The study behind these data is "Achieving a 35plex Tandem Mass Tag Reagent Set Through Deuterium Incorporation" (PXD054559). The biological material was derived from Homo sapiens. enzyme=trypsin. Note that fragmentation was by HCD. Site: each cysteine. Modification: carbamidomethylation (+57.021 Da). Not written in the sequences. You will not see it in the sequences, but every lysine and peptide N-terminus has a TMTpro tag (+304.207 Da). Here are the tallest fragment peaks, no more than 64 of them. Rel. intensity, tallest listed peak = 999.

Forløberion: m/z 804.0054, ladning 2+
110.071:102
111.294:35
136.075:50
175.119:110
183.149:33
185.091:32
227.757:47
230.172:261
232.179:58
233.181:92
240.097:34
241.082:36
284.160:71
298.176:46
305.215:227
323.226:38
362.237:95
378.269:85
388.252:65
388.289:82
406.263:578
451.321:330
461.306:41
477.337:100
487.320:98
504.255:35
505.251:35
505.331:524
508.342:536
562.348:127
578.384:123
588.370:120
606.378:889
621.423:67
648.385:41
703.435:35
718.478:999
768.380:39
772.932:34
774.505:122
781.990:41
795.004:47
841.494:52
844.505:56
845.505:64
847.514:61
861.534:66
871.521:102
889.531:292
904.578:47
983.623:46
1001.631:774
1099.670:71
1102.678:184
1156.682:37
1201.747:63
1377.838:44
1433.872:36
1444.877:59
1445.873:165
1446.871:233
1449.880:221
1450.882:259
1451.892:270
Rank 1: TVTPVSPLGK (confidence 0.99)
Molecular formula: C61[13C]14H129N13[15N]4O20
Monoisotopic mass: 1605.9951 Da
Intensity explained: 68%
Order not shown by the fragments: V5-S6
Ions assigned:
110.071:102 = ?
111.294:35 = ?
136.075:50 = ?
175.119:110 = ?
183.149:33 = ?
185.091:32 = int SP
227.757:47 = ?
230.172:261 = ?
232.179:58 = ?
233.181:92 = ?
240.097:34 = ?
241.082:36 = ?
284.160:71 = int PVS
298.176:46 = int VTP
305.215:227 = intact tag
323.226:38 = ?
362.237:95 = ?
378.269:85 = a1
388.252:65 = ?
388.289:82 = ?
406.263:578 = b1
451.321:330 = y1
461.306:41 = ?
477.337:100 = a2
487.320:98 = b2-H2O
504.255:35 = ?
505.251:35 = ?
505.331:524 = b2
508.342:536 = y2
562.348:127 = ?
578.384:123 = a3
588.370:120 = b3-H2O
606.378:889 = b3
621.423:67 = y3
648.385:41 = ?
703.435:35 = b4
718.478:999 = y4
768.380:39 = ?
772.932:34 = ?
774.505:122 = ?
781.990:41 = ?
795.004:47 = p-H2O++
841.494:52 = ?
844.505:56 = ?
845.505:64 = ?
847.514:61 = ?
861.534:66 = a6
871.521:102 = b6-H2O
889.531:292 = b6
904.578:47 = y6
983.623:46 = y7-H2O
1001.631:774 = y7
1099.670:71 = b8
1102.678:184 = y8
1156.682:37 = b9
1201.747:63 = y9
1377.838:44 = ?
1433.872:36 = ?
1444.877:59 = ?
1445.873:165 = ?
1446.871:233 = ?
1449.880:221 = ?
1450.882:259 = ?
1451.892:270 = ?